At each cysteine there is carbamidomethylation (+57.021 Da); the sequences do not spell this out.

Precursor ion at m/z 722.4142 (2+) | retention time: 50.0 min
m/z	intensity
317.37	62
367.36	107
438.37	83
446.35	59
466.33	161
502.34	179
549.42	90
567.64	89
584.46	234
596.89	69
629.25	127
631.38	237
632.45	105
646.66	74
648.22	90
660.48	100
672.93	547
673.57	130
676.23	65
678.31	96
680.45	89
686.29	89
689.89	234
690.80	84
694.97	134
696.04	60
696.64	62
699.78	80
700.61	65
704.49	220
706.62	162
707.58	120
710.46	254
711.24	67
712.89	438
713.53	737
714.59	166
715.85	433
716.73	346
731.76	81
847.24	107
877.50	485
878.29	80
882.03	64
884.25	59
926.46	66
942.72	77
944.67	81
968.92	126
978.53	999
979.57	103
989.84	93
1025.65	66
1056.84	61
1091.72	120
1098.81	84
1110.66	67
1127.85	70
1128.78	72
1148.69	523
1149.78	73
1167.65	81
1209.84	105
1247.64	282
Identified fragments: y3 +VAK at 317.37, y5 +NA at 502.34, y6 +E at 631.38, y8 +FV at 877.50, y9 +T at 978.53, y10 +I at 1091.72, y11 +G at 1148.69, y12 +V at 1247.64, y13^2 +P at 672.93, b5 at 466.33, b9 at 942.72, b6-H2O at 549.42, b11-NH3 at 1110.66, a5 at 438.37, precursor-H2O^2 at 713.53, y6 13C at 632.45, y9 13C at 979.57, y11 13C at 1149.78
Likeliest peptide: VPVGITFVENAVAK (very high)
Mods: none | Precursor error: +0.4 ppm | Bond coverage: 9 of 13 | Precursor neutral mass: 1442.814 Da | Order not fixed by the main ion series: F7-V8, N10-A11, V12-K14

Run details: Sample conditions: organism: Glycine max. The digestion used trypsin. The instrument in this experiment was LTQ Orbitrap. Expect fragment mass errors of up to 0.5 m/z.